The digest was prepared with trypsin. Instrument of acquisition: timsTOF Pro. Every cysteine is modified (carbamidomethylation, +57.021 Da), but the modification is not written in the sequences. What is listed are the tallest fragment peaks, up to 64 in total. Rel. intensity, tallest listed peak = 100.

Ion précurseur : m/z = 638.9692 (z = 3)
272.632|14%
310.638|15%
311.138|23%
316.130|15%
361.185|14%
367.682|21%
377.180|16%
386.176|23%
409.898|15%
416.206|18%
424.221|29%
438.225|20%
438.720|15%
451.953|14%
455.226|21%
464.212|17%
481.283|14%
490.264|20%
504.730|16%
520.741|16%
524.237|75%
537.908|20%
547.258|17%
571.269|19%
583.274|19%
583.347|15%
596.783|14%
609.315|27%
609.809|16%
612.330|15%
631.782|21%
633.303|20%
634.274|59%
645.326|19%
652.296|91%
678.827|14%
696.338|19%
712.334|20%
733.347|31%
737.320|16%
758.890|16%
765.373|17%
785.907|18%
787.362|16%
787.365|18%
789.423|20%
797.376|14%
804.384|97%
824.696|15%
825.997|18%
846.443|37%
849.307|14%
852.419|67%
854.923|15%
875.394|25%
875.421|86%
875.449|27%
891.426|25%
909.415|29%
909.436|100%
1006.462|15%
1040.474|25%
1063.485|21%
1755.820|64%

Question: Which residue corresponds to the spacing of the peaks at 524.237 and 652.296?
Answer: Observed difference: 128.059. Matching residue: glutamine (Q). Residue mass: 128.059.

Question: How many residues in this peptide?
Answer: 17 residues long.

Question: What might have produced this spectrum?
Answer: LKDDFNAAMGSLQETM(ox)K
Match probability: 0.99

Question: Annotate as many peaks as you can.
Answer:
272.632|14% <unassigned>
310.638|15% <unassigned>
311.138|23% <unassigned>
316.130|15% <unassigned>
361.185|14% <unassigned>
367.682|21% <unassigned>
377.180|16% <y3-H2O>
386.176|23% <unassigned>
409.898|15% <unassigned>
416.206|18% <unassigned>
424.221|29% <unassigned>
438.225|20% <b8^2>
438.720|15% <unassigned>
451.953|14% <unassigned>
455.226|21% <y8^2>
464.212|17% <unassigned>
481.283|14% <unassigned>
490.264|20% <unassigned>
504.730|16% <unassigned>
520.741|16% <y9^2>
524.237|75% <y4>
537.908|20% <unassigned>
547.258|17% <y10-H2O^2>
571.269|19% <unassigned>
583.274|19% <y11-NH3^2>
583.347|15% <unassigned>
596.783|14% <unassigned>
609.315|27% <unassigned>
609.809|16% <unassigned>
612.330|15% <unassigned>
631.782|21% <unassigned>
633.303|20% <parent-NH3^3>
634.274|59% <unassigned>
645.326|19% <unassigned>
652.296|91% <y5>
678.827|14% <unassigned>
696.338|19% <b13^2>
712.334|20% <unassigned>
733.347|31% <b6>
737.320|16% <unassigned>
758.890|16% <unassigned>
765.373|17% <y6>
785.907|18% <unassigned>
787.362|16% <b7-NH3>
787.365|18% <unassigned>
789.423|20% <unassigned>
797.376|14% <unassigned>
804.384|97% <b7>
824.696|15% <unassigned>
825.997|18% <unassigned>
846.443|37% <unassigned>
849.307|14% <unassigned>
852.419|67% <y7>
854.923|15% <unassigned>
875.394|25% <unassigned>
875.421|86% <b8>
875.449|27% <unassigned>
891.426|25% <y8-H2O>
909.415|29% <unassigned>
909.436|100% <y8>
1006.462|15% <b9>
1040.474|25% <y9>
1063.485|21% <b10>
1755.820|64% <unassigned>

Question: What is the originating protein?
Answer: Chemoreceptor McpA (mcpA, Q00986), residues 333 to 349.

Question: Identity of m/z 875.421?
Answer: What appears at m/z 875.421 is b8, namely the first 8 residues (LKDDFNAA), charge 1+.

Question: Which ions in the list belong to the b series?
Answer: b6, b7, b8, b9, b10 and b13.